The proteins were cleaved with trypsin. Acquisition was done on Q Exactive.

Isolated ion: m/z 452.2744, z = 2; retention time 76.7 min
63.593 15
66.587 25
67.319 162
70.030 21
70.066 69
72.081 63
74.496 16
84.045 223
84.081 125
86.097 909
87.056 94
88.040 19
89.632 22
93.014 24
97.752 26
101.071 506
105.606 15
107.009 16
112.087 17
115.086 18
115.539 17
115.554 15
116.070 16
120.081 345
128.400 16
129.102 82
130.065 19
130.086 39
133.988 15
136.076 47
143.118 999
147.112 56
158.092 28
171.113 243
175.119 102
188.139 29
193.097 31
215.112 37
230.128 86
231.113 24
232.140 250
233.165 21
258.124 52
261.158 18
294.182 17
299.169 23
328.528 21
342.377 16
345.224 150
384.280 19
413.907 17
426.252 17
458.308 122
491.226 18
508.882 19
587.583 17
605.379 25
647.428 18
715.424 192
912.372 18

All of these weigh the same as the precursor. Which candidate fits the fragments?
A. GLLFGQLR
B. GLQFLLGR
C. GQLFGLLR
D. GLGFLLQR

Choose B, GLQFLLGR.

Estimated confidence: 0.99
Assigned peaks: {"143.118": "a2", "86.097": "immonium L/I", "101.071": "immonium Q", "120.081": "immonium F", "232.140": "y2", "171.113": "b2", "84.045": "immonium Q-17", "345.224": "y3", "458.308": "y4", "175.119": "y1", "215.112": "y2-17", "158.092": "y1-17", "605.379": "y5", "299.169": "b3", "233.165": "FL-28 internal", "261.158": "FL internal", "112.087": "immonium R-17"}